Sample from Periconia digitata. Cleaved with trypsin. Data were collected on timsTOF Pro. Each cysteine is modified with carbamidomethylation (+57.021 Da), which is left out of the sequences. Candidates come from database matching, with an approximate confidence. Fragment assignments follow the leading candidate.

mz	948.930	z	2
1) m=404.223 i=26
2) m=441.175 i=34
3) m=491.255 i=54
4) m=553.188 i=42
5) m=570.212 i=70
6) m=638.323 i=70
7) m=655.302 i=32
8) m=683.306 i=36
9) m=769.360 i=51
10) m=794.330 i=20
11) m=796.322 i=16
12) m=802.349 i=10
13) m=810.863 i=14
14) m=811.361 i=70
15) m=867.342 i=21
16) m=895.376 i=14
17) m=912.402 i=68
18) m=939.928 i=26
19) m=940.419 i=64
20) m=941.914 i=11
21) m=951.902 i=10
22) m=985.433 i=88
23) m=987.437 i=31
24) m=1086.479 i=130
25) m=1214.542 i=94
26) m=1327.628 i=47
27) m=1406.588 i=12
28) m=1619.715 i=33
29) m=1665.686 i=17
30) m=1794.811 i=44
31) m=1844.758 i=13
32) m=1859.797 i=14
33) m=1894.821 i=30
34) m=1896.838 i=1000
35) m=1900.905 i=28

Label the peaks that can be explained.
1896.838 [precursor] | 1086.479 [y10] | 1214.542 [y11] | 985.433 [y9] | 638.323 [y6] | 570.212 [b4] | 811.361 [b6] | 912.402 [b7] | 940.419 [precursor-NH3^2] | 491.255 [y5] | 769.360 [y7] | 1327.628 [y12] | 553.188 [b4-NH3] | 683.306 [b5] | 441.175 [b3] | 1619.715 [y14] | 655.302 [y12-H2O^2] | 404.223 [y4] | 939.928 [precursor-H2O^2] | 794.330 [b6-NH3] | 1665.686 [b14] | 895.376 [b7-NH3] | 1406.588 [b11]

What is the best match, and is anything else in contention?
- YNYELQTSEMFSTAGR (fairly confident)

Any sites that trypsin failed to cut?
No site was missed.